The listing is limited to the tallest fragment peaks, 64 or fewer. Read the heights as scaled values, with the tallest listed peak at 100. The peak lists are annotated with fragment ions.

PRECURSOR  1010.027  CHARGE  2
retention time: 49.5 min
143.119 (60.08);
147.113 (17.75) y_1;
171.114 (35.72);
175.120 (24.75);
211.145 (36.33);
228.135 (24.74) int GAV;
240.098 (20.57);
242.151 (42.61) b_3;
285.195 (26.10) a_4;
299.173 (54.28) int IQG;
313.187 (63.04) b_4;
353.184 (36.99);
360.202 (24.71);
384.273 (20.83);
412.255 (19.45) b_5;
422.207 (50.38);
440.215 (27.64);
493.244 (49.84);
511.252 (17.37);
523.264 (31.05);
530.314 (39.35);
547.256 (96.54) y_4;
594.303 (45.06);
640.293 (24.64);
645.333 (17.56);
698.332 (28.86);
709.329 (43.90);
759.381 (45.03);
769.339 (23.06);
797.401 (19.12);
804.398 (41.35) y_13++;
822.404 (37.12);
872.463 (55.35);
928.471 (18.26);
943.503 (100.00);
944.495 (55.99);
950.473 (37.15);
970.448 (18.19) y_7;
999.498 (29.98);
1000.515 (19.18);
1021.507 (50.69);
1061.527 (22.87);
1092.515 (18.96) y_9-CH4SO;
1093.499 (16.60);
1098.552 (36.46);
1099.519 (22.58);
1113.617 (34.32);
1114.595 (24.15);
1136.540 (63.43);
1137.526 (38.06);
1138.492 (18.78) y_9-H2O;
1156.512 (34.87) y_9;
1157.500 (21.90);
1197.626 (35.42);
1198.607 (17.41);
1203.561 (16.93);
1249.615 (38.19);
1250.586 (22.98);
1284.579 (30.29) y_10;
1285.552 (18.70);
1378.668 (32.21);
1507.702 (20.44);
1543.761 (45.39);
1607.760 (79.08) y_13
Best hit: AIGAVPLIQGEYM(+15.99)IPC(+57.02)E(+14.02)K (prob. 35%)
Observed mass: 2018.039 Da

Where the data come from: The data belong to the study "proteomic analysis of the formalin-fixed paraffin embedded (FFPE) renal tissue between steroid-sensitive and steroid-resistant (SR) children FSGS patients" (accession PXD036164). The sample analysed here came from Homo sapiens. Recorded for this sample: material: kidney biopsy, formalin-fixed paraffin-embedded; clinical group: focal segmental glomerulosclerosis (children). The digesting enzyme was trypsin. Instrument: Q Exactive HF (fragmentation by HCD).